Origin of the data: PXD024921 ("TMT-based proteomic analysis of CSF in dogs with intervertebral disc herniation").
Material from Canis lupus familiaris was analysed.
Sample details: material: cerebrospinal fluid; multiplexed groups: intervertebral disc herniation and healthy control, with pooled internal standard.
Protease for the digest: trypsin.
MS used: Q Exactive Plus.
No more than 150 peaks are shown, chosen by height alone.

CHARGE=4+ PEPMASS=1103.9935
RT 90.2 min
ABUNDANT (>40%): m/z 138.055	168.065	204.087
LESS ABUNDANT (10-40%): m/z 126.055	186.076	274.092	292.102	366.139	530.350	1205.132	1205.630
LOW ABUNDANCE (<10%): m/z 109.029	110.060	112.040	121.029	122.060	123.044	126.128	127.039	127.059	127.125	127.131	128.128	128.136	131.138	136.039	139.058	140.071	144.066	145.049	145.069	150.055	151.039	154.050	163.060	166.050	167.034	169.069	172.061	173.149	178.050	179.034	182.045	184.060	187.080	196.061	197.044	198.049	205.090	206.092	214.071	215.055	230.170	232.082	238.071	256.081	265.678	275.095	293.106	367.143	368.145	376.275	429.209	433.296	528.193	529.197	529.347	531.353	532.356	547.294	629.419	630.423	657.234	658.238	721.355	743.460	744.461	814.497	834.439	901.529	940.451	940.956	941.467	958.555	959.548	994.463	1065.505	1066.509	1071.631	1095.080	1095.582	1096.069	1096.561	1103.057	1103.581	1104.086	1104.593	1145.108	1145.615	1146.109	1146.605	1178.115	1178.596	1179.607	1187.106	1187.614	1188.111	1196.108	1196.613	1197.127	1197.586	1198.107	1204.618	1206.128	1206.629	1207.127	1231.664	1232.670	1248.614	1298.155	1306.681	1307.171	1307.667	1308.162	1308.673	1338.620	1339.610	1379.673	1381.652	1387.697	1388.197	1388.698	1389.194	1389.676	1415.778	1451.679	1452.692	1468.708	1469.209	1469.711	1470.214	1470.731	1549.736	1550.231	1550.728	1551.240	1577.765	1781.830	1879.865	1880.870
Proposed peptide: [TMT6plex]-N[Glycan:HexNAc4Hex5NeuAc2]SSLC[Carbamidomethyl]ALC[Carbamidomethyl]IGSANVPGK[TMT6plex] picked at isotope +2 [0.90]
Calculated monoisotopic mass: 4409.9376 Da; Share of listed intensity explained: 80%; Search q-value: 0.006; Measured neutral mass: 4411.945 Da (M+2 peak); Residues the ladder does not order: N1-L7, C8-I9, G10-A12
Peak assignments:
138.055,HexNAc fragment
204.087,HexNAc
168.065,HexNAc-2H2O
366.139,HexHexNAc
530.350,y3
274.092,NeuAc-H2O
186.076,HexNAc-H2O
1205.630,Y1^2 M+1
1205.132,Y1^2
292.102,NeuAc
1206.128,Y1^2 M+2
139.058,HexNAc fragment M+1
144.066,HexNAc fragment
205.090,HexNAc M+1
531.353,y3 M+1
367.143,HexHexNAc M+1
1469.209,Y4^2 M+1
126.128,reporter ion
127.131,reporter ion
1388.197,Y3^2 M+1
1206.629,Y1^2 M+3
169.069,HexNAc-2H2O M+1
127.125,reporter ion
275.095,NeuAc-H2O M+1
1468.708,Y4^2
1469.711,Y4^2 M+2
1387.697,Y3^2
230.170,intact tag
958.555,y8
376.275,y1
1388.698,Y3^2 M+2
657.234,HexHexNAcNeuAc
743.460,y5
265.678,y3^2
131.138,reporter ion
629.419,y4
1470.214,Y4^2 M+3
433.296,y2
128.136,reporter ion
1389.194,Y3^2 M+3
187.080,HexNAc-H2O M+1
1231.664,y10
528.193,Hex2HexNAc
293.106,NeuAc M+1
1232.670,y10 M+1
128.128,reporter ion
532.356,y3 M+2
206.092,HexNAc M+2
658.238,HexHexNAcNeuAc M+1
368.145,HexHexNAc M+2
744.461,y5 M+1
529.197,Hex2HexNAc M+1
630.423,y4 M+1
145.069,HexNAc fragment M+1